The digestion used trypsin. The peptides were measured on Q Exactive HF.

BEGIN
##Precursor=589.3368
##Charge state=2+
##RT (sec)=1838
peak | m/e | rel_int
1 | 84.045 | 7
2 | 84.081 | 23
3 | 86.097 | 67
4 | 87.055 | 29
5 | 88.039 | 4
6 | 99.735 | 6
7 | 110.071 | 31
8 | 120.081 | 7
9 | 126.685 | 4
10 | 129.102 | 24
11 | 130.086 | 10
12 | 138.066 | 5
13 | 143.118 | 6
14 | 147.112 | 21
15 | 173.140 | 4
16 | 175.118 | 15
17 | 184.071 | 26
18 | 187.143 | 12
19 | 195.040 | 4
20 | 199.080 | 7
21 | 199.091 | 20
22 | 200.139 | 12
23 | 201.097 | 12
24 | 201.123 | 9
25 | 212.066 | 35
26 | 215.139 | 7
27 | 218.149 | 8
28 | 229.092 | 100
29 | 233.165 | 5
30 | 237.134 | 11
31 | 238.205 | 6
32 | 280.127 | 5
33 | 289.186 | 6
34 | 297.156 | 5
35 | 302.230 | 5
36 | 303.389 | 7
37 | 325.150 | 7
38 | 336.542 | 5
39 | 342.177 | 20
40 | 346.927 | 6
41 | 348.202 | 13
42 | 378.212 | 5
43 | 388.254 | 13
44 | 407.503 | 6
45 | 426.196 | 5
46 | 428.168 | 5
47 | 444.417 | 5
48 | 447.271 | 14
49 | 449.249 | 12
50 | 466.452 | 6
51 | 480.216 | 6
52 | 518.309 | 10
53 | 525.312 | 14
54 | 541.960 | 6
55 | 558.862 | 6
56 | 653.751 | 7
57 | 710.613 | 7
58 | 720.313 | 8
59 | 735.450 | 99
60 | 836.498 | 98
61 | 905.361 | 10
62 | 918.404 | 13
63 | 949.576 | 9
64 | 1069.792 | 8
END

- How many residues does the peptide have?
  The peptide has 11 residues.

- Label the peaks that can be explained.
  84.081: imm(K-NH3); 86.097: imm(L/I); 87.055: a_1; 110.071: imm(H); 129.102: y_1-H2O; 130.086: y_1-NH3; 147.112: y_1; 187.143: int IT-CO; 200.139: y_2-H2O; 201.097: a_2; 201.123: y_2-NH3; 212.066: b_2-NH3; 215.139: int IT; 218.149: y_2; 229.092: b_2; 237.134: int HV; 289.186: y_3; 325.150: b_3-NH3; 342.177: b_3; 348.202: int PLH; 388.254: y_4; 426.196: b_4-NH3; 447.271: int PLHV; 449.249: int TPLH; 518.309: int PLHVA; 525.312: y_5; 735.450: y_7; 836.498: y_8; 949.576: y_9

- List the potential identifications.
  * NNITPLHVAAK (99%)